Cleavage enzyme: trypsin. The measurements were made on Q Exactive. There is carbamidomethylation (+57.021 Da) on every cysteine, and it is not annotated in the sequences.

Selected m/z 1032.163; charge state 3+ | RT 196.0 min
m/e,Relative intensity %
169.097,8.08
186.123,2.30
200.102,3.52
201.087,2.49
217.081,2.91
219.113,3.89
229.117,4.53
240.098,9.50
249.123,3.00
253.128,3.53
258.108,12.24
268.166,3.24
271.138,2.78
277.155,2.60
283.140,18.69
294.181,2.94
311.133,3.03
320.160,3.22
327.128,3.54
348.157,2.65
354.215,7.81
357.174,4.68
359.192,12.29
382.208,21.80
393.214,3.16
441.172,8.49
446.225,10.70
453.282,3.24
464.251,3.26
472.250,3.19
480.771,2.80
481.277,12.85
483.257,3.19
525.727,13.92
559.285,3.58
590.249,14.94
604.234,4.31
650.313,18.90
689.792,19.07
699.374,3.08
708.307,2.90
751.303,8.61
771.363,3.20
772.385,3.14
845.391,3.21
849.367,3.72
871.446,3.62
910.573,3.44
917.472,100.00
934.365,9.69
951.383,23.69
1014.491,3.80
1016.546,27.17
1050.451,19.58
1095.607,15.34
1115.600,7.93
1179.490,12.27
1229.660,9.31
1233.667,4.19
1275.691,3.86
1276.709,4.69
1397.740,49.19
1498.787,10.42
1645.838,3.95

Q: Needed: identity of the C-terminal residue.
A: Lysine (K)

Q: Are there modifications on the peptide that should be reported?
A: No, none.

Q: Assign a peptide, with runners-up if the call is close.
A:
1) NPDNYFAEVEQAAFTPANVVPGIGFSPDK (99%)

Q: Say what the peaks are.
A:
PA internal	169.097
QA internal	200.102
AE internal	201.087
FA internal	219.113
EV internal	229.117
EQ-H2O internal	240.098
FT internal	249.123
EQ internal	258.108
PGI internal	268.166
QAA internal	271.138
PAN internal	283.140
AFT internal	320.160
b3	327.128
FAE internal	348.157
VEQ internal	357.174
y3	359.192
PANV internal	382.208
b4	441.172
y4	446.225
PANVV internal	481.277
PGIGFS internal	559.285
b5	604.234
y6	650.313
y14++	699.374
b6	751.303
y9	917.472
b8-NH3	934.365
b8	951.383
y10	1016.546
b9	1050.451
y11	1115.600
b10	1179.490
y12	1229.660
y14	1397.740
y15	1498.787

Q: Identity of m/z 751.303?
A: mz=751.303; ion=b6; description=the first 6 residues (NPDNYF), charge 1+

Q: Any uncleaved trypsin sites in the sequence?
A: Missed sites: 0.

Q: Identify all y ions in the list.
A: y3, y4, y6, y9, y10, y11, y12, y14 and y15.